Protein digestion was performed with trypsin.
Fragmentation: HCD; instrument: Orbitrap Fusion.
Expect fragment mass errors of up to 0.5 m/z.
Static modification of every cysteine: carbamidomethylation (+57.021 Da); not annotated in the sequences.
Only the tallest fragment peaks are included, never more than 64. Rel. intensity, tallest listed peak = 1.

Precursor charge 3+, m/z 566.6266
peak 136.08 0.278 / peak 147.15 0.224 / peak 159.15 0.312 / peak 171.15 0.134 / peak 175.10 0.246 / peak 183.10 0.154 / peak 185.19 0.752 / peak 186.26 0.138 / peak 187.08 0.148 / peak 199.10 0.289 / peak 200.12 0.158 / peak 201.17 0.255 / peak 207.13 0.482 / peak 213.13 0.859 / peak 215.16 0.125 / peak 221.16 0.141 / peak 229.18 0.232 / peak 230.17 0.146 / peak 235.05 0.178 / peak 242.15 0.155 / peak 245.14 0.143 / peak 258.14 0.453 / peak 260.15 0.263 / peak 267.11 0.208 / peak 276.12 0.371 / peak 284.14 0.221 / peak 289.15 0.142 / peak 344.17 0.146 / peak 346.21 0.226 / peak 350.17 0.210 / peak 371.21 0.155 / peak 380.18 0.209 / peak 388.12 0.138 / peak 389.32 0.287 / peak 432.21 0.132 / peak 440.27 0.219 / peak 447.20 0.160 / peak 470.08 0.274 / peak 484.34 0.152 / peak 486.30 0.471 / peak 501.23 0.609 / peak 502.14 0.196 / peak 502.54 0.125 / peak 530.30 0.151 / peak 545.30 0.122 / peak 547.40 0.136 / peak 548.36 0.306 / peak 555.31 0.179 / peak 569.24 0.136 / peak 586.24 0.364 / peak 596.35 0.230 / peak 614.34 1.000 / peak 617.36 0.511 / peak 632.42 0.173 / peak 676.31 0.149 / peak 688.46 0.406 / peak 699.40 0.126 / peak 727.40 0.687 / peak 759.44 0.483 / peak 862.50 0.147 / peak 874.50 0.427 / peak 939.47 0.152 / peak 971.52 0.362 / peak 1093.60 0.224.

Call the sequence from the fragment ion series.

The precursor, m/z 566.6266 with charge state 3+, has neutral mass 1696.858 Da.

The y ladder begins at 19.018 (water plus a proton) and is read from the C-terminus:
y1 147.15: +128.13 = K/Q
y2 276.12: +128.97 = E
y3 389.32: +113.20 = L/I
y5 617.36: +228.04 = maybe D + L/I, or E + V, or M + P, or N + N; order not shown
y6 688.46: +71.10 = A
y7 759.44: +70.98 = A
y8 874.50: +115.06 = D
y9 971.52: +97.02 = P
Gap between the last y ion and the whole peptide (MH+): 726.35 = unidentified residues

With a proton (1.007) as the starting point, the b ladder from the N-terminus reads:
b2 235.05: +234.04 = maybe A + Y, or F + S, or H + P, or M(+15.99) + S; order not shown
b4 501.23: +266.18 = maybe E + H; order not shown
b5 614.34: +113.11 = L/I
b6 727.40: +113.06 = L/I
b8 939.47: +212.07 = maybe D + P, or L/I + V; order not shown

That gives (234.04 Da)(266.18 Da)LLPDAA(228.04 Da)LE(K/Q); these steps do not settle the rest. L is written for L/I.

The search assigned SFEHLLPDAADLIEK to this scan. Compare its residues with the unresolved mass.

- SF: calculated 234.100, observed 234.04
- EH: calculated 266.102, observed 266.18
- DL: calculated 228.111, observed 228.04
The whole peptide comes to 1696.867 Da, against 1696.858 measured.

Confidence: very strong
Ion assignments: y1 = 147.15, a2 = 207.13, b2 = 235.05, y2-H2O = 258.14, y2 = 276.12, b3-H2O = 346.21, y3-H2O or y7-H2O++ = 371.21, y7++ = 380.18, y3 = 389.32, y4-H2O = 484.34, y9++ = 486.30, b4 = 501.23, b4 iso1 = 502.14, b5-H2O = 596.35, b5 = 614.34, y5 = 617.36, y6 = 688.46, a6 = 699.40, b6 = 727.40, y7 = 759.44, y8 = 874.50, b8 = 939.47, y9 = 971.52